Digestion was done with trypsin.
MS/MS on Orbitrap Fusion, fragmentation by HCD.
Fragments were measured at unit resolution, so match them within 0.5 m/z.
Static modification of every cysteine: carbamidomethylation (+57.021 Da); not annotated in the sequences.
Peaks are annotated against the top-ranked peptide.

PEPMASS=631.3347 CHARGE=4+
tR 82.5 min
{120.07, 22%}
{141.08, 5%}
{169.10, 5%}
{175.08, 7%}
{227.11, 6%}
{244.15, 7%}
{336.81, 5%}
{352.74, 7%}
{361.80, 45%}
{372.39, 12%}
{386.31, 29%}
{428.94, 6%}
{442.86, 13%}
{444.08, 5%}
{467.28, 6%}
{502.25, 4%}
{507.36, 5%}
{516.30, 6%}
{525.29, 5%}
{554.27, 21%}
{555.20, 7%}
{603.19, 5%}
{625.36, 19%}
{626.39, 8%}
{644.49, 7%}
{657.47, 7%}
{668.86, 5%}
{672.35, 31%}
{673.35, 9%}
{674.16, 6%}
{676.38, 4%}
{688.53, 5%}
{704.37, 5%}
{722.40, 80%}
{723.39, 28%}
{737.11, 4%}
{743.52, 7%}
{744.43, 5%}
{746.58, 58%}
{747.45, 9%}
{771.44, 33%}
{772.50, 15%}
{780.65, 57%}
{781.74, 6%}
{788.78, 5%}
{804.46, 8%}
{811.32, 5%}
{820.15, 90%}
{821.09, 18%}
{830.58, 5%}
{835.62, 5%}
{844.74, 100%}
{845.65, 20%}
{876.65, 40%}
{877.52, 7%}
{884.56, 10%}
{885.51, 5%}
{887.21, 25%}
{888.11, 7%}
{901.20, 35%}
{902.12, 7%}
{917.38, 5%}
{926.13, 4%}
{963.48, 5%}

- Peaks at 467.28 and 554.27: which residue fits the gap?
  For a gap of 86.99, the match is serine (S), with residue mass 87.03.

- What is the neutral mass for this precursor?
  The expression (m/z − 1.00728) × 4 evaluates to 2521.310 Da.

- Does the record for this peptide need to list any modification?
  No, none.

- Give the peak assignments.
  120.07 = Imm-F, 175.08 = y_1, 227.11 = b_2-NH3, 244.15 = b_2, 336.81 = b_6(2+), 361.80 = y_6(2+), 386.31 = b_7(2+), 442.86 = b_8(2+), 467.28 = y_3, 516.30 = b_9(2+), 525.29 = b_5, 554.27 = y_4, 555.20 = y_4 iso1, 625.36 = y_5, 626.39 = y_5 iso1, 672.35 = b_6, 704.37 = y_6-H2O, 722.40 = y_6, 723.39 = y_6 iso1, 746.58 = y_13(2+), 771.44 = b_7, 772.50 = b_7 iso1, 780.65 = b_14(2+), 820.15 = y_14(2+), 844.74 = b_15(2+), 876.65 = y_15(2+), 884.56 = b_8, 885.51 = b_8 iso1, 901.20 = b_16(2+), 926.13 = y_16(2+), 963.48 = y_8

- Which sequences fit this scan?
  SRPPSFVIFGTRVDQLPASYER
Confidence: 0.99
Other possibilities: nothing close

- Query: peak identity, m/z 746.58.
  Assignment for m/z 746.58: y_13(2+), i.e. the last 13 residues (GTRVDQLPASYER), charge 2+.

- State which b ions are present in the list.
  b2, b5, b6, b7, b8, b9, b14, b15 and b16.

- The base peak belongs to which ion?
  The ion at m/z 844.74 is b_15(2+), corresponding to the first 15 residues (SRPPSFVIFGTRVDQ), charge 2+.

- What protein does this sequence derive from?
  GTPase Der (der, A0A7Y7QU53, Sphingomonas sanguinis), residues 403 to 424.